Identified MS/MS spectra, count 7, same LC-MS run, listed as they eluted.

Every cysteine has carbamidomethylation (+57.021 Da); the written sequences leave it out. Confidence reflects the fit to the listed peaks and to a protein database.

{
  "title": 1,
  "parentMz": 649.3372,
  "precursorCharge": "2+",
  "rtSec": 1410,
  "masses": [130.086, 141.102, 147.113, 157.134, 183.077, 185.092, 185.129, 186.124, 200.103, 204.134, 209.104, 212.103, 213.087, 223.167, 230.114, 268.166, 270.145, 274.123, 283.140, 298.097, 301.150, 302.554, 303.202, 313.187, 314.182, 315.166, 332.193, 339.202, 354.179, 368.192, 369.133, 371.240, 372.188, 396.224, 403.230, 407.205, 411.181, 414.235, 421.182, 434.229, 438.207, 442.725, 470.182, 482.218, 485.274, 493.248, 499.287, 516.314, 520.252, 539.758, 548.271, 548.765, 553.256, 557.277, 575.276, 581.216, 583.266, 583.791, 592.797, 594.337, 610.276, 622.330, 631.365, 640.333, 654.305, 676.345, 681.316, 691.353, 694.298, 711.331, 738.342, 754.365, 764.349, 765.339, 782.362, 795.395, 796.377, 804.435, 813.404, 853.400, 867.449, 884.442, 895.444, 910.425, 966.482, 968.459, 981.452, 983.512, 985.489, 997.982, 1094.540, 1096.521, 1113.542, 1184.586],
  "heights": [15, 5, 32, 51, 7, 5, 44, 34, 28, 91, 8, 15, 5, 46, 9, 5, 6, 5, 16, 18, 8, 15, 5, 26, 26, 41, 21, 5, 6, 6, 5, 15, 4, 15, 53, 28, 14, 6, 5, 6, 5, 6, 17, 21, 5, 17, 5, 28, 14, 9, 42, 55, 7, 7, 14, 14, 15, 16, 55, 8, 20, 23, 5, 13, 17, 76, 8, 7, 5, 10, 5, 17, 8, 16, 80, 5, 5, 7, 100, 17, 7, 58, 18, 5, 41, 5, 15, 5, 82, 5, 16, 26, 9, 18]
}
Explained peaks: 147.113 is y1, 204.134 is y2, 332.193 is y3, 403.230 is y4, 516.314 is y5, 676.345 is y6, 813.404 is y7, 407.205 is y7(2+), 884.442 is y8, 442.725 is y8(2+), 985.489 is y9, 493.248 is y9(2+), 1113.542 is y10, 557.277 is y10(2+), 1184.586 is y11, 592.797 is y11(2+), 185.129 is b2, 313.187 is b3, 414.235 is b4, 485.274 is b5, 622.330 is b6, 782.362 is b7, 895.444 is b8, 966.482 is b9, 1094.540 is b10, 130.086 is y1-NH3, 186.124 is y2-H2O, 314.182 is y3-H2O, 315.166 is y3-NH3, 499.287 is y5-NH3, 796.377 is y7-NH3, 968.459 is y9-NH3, 1096.521 is y10-NH3, 548.271 is y10-H2O(2+), 548.765 is y10-NH3(2+), 583.791 is y11-H2O(2+), 396.224 is b4-H2O, 764.349 is b7-H2O, 765.339 is b7-NH3, 157.134 is a2, 594.337 is a6, 754.365 is a7, 867.449 is a8, 640.333 is p-H2O(2+), 200.103 is int. AQ, 209.104 is int. AH, 212.103 is int. QT-H2O, 230.114 is int. QT, 274.123 is int. CI, 283.140 is int. AQT-H2O, 298.097 is int. HC, 301.150 is int. AQT, 369.133 is int. AHC, 372.188 is int. AQTA, 411.181 is int. HCI, 438.207 is int. QTAH, 470.182 is int. TAHC, 482.218 is int. AHCI
Possible sequences: {"IAQTAHCIAQGK": "near certain"}

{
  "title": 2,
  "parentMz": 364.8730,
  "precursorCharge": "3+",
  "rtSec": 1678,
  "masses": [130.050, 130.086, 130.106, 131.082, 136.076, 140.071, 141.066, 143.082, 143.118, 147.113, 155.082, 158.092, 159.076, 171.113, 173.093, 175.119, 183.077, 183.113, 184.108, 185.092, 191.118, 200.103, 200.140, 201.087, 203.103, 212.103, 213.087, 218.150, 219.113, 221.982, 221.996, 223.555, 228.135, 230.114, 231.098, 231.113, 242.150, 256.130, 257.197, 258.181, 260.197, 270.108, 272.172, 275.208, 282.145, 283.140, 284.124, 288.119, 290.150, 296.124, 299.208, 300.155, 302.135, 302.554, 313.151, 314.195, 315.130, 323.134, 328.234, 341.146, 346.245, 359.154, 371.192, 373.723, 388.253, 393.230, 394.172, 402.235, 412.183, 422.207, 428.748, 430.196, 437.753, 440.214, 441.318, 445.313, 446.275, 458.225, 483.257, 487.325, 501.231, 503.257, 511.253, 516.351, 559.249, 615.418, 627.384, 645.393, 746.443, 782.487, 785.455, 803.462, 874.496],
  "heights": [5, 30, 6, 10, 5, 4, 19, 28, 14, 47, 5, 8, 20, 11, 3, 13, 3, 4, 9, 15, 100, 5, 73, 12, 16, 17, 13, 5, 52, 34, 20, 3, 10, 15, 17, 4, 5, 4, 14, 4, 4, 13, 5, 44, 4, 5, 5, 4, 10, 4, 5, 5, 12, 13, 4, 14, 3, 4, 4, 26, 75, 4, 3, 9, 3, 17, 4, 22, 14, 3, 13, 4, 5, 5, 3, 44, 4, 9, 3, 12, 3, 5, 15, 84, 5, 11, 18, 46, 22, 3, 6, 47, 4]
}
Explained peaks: 147.113 is y1, 275.208 is y2, 346.245 is y3, 445.313 is y4, 516.351 is y5, 645.393 is y6, 746.443 is y7, 373.723 is y7(2+), 803.462 is y8, 402.235 is y8(2+), 874.496 is y9, 437.753 is y9(2+), 219.113 is b2, 290.150 is b3, 130.086 is y1-NH3, 257.197 is y2-H2O, 258.181 is y2-NH3, 328.234 is y3-H2O, 627.384 is y6-H2O, 314.195 is y6-H2O(2+), 785.455 is y8-H2O, 393.230 is y8-H2O(2+), 428.748 is y9-H2O(2+), 559.249 is b6-H2O, 191.118 is a2, 131.082 is int. GT-CO, 141.066 is int. GT-H2O, 143.082 is int. AA, 143.118 is int. AV-CO, 159.076 is int. GT, 171.113 is int. AV, 173.093 is int. EA-CO, 183.077 is int. EA-H2O, 200.103 is int. AAG, 200.140 is int. AK, 201.087 is int. EA, 203.103 is int. TE-CO, 212.103 is int. AGT-H2O, 213.087 is int. TE-H2O, 230.114 is int. AGT, 231.098 is int. TE, 242.150 is int. AVA, 270.108 is int. GTE-H2O, 282.145 is int. EAV-H2O, 284.124 is int. TEA-H2O, 288.119 is int. GTE, 299.208 is int. VAK, 300.155 is int. EAV, 302.135 is int. TEA, 359.154 is int. AGTE, 371.192 is int. EAVA
Possible sequences: {"FAAGTEAVAKK": "near certain"}

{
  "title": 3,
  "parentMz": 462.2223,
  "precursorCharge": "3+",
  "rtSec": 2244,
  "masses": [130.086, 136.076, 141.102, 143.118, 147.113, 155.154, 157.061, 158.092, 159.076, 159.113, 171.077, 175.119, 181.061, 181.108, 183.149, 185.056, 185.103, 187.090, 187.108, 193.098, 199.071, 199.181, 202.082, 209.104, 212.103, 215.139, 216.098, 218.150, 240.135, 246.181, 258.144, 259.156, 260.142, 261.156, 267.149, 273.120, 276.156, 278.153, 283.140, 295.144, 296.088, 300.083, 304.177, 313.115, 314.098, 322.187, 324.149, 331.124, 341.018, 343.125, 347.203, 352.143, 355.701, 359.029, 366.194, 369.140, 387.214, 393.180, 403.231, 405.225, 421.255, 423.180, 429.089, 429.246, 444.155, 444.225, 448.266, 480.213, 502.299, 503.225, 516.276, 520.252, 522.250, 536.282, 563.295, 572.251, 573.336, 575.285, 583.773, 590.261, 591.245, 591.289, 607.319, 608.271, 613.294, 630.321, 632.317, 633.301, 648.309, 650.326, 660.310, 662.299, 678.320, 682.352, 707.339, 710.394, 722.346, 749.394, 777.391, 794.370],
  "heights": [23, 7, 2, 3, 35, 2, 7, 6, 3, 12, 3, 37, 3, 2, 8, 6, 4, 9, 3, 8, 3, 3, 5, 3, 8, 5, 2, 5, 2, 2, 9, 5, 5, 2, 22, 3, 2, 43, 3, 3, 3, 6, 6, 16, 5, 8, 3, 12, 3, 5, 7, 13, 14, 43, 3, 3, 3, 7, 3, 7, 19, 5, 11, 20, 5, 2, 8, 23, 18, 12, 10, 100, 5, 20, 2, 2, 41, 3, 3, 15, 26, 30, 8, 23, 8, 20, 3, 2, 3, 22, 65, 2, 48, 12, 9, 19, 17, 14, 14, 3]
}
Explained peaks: 147.113 is y1, 278.153 is y2, 393.180 is y3, 480.213 is y4, 608.271 is y5, 707.339 is y6, 794.370 is y7, 304.177 is b2, 405.225 is b3, 520.252 is b4, 591.289 is b5, 678.320 is b6, 777.391 is b7, 130.086 is y1-NH3, 260.142 is y2-H2O, 590.261 is y5-H2O, 591.245 is y5-NH3, 387.214 is b3-H2O, 503.225 is b4-NH3, 660.310 is b6-H2O, 444.225 is b8-H2O(2+), 563.295 is a5, 650.326 is a6, 749.394 is a7, 159.076 is int. AS, 159.113 is int. SV-CO, 187.108 is int. SV, 216.098 is int. QS, 240.135 is int. ASV-H2O, 258.144 is int. ASV, 313.115 is int. QSD-H2O, 331.124 is int. QSD
Possible sequences: {"RFTDASVQSDMK": "near certain"}

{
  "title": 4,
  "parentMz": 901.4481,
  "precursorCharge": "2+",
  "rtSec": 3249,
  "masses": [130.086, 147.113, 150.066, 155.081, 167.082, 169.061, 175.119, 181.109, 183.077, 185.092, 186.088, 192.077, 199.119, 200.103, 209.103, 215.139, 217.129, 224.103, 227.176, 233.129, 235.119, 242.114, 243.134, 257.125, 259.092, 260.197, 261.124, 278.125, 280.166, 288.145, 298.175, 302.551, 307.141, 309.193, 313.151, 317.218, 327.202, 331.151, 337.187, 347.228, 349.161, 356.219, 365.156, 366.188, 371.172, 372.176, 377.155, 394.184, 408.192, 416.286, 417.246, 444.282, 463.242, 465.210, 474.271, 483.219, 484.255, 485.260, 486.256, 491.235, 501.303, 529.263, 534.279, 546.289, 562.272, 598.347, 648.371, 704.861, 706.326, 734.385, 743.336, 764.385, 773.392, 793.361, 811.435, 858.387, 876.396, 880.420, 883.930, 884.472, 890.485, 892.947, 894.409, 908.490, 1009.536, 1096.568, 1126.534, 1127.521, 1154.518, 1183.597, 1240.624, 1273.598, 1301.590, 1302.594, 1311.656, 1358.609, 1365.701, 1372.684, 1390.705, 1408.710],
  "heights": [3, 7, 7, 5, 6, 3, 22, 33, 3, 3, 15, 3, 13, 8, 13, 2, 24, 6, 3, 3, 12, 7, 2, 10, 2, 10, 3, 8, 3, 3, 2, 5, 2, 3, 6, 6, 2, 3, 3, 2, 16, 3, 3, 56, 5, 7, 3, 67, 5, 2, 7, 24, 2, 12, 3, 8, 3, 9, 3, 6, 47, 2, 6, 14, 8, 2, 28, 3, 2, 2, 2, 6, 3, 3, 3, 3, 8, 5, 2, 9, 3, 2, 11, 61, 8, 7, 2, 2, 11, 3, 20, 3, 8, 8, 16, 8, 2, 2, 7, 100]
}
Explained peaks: 147.113 is y1, 260.197 is y2, 347.228 is y3, 444.282 is y4, 501.303 is y5, 648.371 is y6, 811.435 is y7, 908.490 is y8, 1009.536 is y9, 1096.568 is y10, 1183.597 is y11, 1240.624 is y12, 1311.656 is y13, 1408.710 is y14, 704.861 is y14(2+), 773.392 is y15(2+), 186.088 is b2, 257.125 is b3, 394.184 is b4, 491.235 is b5, 562.272 is b6, 706.326 is b8, 793.361 is b9, 894.409 is b10, 1154.518 is b12, 1301.590 is b13, 1358.609 is b14, 130.086 is y1-NH3, 890.485 is y8-H2O, 1390.705 is y14-H2O, 764.385 is y15-H2O(2+), 169.061 is b2-NH3, 377.155 is b4-NH3, 876.396 is b10-H2O, 366.188 is a4, 463.242 is a5, 534.279 is a6, 1126.534 is a12, 1273.598 is a13, 155.081 is int. GP, 167.082 is int. PS-H2O, 181.109 is int. AH-CO, 185.092 is int. PS, 200.103 is int. QA, 209.103 is int. AH, 224.103 is int. GPS-H2O, 233.129 is int. PY-CO, 235.119 is int. HP, 242.114 is int. GPS, 261.124 is int. PY, 280.166 is int. PSL-H2O, 298.175 is int. PSL, 313.151 is int. PAGS, 408.192 is int. PYF, 465.210 is int. PYFG, 1302.594 is b13+i
Possible sequences: {"GQAHPAGSSTPYFGPSLK": "near certain"}

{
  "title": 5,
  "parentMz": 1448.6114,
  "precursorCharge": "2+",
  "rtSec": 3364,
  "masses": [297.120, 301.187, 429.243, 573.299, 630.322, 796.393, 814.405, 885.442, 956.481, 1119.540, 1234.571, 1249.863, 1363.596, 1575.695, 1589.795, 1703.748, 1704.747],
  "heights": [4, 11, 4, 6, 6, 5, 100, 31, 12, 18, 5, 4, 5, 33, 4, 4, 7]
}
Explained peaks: 301.187 is y3, 429.243 is y5, 573.299 is y7, 630.322 is y8, 814.405 is y10, 885.442 is y11, 956.481 is y12, 1119.540 is y13, 1234.571 is y14, 1575.695 is y17, 1703.748 is y19, 796.393 is y10-H2O, 1704.747 is y19+i
Possible sequences: {"MYQGGAGPDMGGAGAPDEDYAAPSGGSGAGPK": "very likely"}

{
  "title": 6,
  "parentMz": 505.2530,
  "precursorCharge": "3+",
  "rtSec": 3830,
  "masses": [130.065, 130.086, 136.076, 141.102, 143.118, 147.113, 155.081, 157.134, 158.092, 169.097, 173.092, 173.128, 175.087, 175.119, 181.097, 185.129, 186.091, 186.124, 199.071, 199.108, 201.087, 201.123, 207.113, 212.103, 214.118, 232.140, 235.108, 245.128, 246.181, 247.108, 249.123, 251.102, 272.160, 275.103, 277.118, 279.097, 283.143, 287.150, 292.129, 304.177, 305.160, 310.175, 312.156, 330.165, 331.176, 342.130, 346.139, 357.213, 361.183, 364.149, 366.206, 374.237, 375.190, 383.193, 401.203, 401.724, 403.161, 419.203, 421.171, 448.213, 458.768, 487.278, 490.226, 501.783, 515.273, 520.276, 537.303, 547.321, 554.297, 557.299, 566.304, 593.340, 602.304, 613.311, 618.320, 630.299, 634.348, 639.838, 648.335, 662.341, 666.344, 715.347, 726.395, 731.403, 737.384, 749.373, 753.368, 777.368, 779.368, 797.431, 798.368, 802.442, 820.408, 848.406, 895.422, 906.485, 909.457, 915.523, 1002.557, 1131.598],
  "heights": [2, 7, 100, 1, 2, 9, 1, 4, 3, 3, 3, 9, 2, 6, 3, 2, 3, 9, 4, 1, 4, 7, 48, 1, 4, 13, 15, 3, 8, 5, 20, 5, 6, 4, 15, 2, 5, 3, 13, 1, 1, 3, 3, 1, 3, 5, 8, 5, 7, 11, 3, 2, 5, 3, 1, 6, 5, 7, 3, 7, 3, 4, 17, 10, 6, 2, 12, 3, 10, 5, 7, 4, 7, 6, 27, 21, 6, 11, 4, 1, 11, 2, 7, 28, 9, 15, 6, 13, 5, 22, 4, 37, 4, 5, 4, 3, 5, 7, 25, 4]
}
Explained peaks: 147.113 is y1, 246.181 is y2, 374.237 is y3, 537.303 is y4, 666.344 is y5, 737.384 is y6, 419.203 is b3, 630.299 is b6, 777.368 is b7, 848.406 is b8, 130.086 is y1-NH3, 357.213 is y3-NH3, 520.276 is y4-NH3, 648.335 is y5-H2O, 235.108 is a2, 602.304 is a6, 749.373 is a7, 820.408 is a8, 212.103 is int. PGG, 346.139 is int. AEY-H2O, 364.149 is int. AEY, 403.161 is int. EYQ-H2O, 421.171 is int. EYQ, 136.076 is imm(Y)
Possible sequences: {"DFRPGGFAEYQVK": "near certain"}
Likely interfering peptide: AYFESLALKEEGR (3+, m/z 504.93): 175.119 is y1, 232.140 is y2, 361.183 is y3, 490.226 is y4, 618.320 is y5, 731.403 is y6, 802.442 is y7, 915.523 is y8, 1002.557 is y9, 1131.598 is y10

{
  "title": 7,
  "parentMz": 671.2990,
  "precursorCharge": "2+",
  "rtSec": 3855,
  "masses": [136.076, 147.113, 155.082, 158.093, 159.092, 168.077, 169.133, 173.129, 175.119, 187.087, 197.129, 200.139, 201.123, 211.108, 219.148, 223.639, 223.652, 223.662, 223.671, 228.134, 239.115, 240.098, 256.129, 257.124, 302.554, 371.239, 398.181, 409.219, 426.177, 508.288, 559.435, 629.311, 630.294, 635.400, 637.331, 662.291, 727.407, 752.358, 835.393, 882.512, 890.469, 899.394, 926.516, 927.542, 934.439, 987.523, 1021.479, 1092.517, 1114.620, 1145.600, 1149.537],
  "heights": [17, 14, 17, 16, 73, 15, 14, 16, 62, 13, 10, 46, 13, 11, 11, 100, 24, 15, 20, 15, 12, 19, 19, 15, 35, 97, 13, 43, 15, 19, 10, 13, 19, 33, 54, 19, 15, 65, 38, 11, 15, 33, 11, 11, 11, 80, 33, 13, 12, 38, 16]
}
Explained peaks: 175.119 is y1, 409.219 is y3, 508.288 is y4, 637.331 is y5, 752.358 is y6, 899.394 is y7, 257.124 is b3, 835.393 is y7-CH4SO, 1021.479 is y8-CH4SO, 1092.517 is y9-CH4SO, 1149.537 is y10-CH4SO, 168.077 is b2-H2O, 239.115 is b3-H2O, 240.098 is b3-NH3, 426.177 is b4-NH3, 158.093 is a2, 662.291 is p-H2O(2+), 159.092 is imm(W)
Possible sequences: {"QGAWM[Oxidation]DEVFSR": "near certain"}

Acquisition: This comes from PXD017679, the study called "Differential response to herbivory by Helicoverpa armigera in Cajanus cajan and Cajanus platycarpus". The biological material was derived from Cajanus cajan. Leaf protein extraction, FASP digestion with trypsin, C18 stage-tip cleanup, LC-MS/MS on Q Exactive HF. Enzyme used for proteolysis: trypsin. The peptides were measured on Q Exactive HF.